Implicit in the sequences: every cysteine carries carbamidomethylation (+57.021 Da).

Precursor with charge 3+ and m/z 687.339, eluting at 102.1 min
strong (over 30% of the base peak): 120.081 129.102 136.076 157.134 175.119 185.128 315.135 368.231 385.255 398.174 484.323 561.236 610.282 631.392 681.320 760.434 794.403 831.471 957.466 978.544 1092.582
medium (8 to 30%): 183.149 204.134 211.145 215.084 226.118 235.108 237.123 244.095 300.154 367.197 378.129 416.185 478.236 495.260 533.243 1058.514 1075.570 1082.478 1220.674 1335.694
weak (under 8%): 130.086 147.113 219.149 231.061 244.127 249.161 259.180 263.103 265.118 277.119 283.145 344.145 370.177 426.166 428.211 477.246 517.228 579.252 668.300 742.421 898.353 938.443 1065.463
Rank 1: ALDDFYDKNFAEFVPLR
Conf.: 0.90
Modifications: none | Theoretical neutral mass: 2059.0051 Da | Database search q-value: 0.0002 | Neutral mass: 2058.995 Da
Peak identities:
175.119 y1
385.255 y3
484.323 y4
631.392 y5
760.434 y6
831.471 y7
978.544 y8
1092.582 y9
1220.674 y10
1335.694 y11
938.443 y15^2+
185.128 b2
300.154 b3
1082.478 b9
368.231 y3-NH3
742.421 y6-H2O
157.134 a2
183.149 int PL-CO
211.145 int PL
231.061 int DD
235.108 int DF-CO
244.127 int DK
263.103 int DF
277.119 int EF
344.145 int LDD
378.129 int DDF
426.166 int DFY
120.081 immonium F
136.076 immonium Y

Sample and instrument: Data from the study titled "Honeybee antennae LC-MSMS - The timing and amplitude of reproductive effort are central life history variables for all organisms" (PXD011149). Source organism: Apis mellifera. The protein sample was treated with trypsin for digestion. The instrument in this experiment was Q Exactive.